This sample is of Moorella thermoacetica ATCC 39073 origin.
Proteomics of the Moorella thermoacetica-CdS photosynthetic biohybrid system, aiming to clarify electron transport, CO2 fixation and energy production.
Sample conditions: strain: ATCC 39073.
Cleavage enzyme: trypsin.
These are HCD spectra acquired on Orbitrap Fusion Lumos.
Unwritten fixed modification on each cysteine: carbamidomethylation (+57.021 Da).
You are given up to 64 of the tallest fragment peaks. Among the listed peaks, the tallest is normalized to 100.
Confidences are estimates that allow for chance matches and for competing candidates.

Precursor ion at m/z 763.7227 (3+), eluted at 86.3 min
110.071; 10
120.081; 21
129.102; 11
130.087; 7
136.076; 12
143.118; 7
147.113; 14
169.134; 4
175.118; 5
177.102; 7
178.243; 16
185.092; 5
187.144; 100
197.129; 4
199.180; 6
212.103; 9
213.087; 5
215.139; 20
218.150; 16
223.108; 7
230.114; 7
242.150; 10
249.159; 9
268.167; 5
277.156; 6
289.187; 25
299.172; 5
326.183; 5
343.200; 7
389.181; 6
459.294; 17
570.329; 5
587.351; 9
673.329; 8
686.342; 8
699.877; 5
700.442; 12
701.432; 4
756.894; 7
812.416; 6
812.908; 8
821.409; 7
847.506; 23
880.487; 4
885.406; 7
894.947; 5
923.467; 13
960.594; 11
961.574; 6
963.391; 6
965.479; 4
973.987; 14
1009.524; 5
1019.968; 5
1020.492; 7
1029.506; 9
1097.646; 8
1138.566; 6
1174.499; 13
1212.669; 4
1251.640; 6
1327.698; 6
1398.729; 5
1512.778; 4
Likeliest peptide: TLQTGFENADDHLFLQGIAAK, probability 0.99
Mods: none
Formula: C102H157N27O33
Theoretical neutral mass: 2288.1437 Da
Explained intensity: 72%
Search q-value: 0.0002
Observed mass: 2288.146 Da
Specificity: one end was not made by the enzyme
Ions assigned:
| m/z | ion |
|---|---|
| 110.071 | immonium H |
| 120.081 | immonium F |
| 129.102 | y1-H2O |
| 130.087 | y1-NH3 |
| 147.113 | y1 |
| 187.144 | a2 |
| 197.129 | b2-H2O |
| 212.103 | int. QT-H2O |
| 215.139 | b2 |
| 218.150 | y2 |
| 230.114 | int. QT |
| 242.150 | int. LQ |
| 289.187 | y3 |
| 299.172 | int. LQG |
| 343.200 | b3 |
| 459.294 | y5 |
| 570.329 | y6-NH3 |
| 587.351 | y6 |
| 699.877 | y13^2+ |
| 700.442 | y7 |
| 756.894 | y14^2+ |
| 812.416 | y15-H2O^2+ |
| 812.908 | y15-NH3^2+ |
| 821.409 | y15^2+ |
| 847.506 | y8 |
| 894.947 | y16^2+ |
| 923.467 | y17^2+ |
| 960.594 | y9 |
| 965.479 | y18-NH3^2+ |
| 973.987 | y18^2+ |
| 1029.506 | y19-NH3^2+ |
| 1097.646 | y10 |
| 1174.499 | b11-H2O |
| 1212.669 | y11 |
| 1327.698 | y12 |
| 1398.729 | y13 |
| 1512.778 | y14 |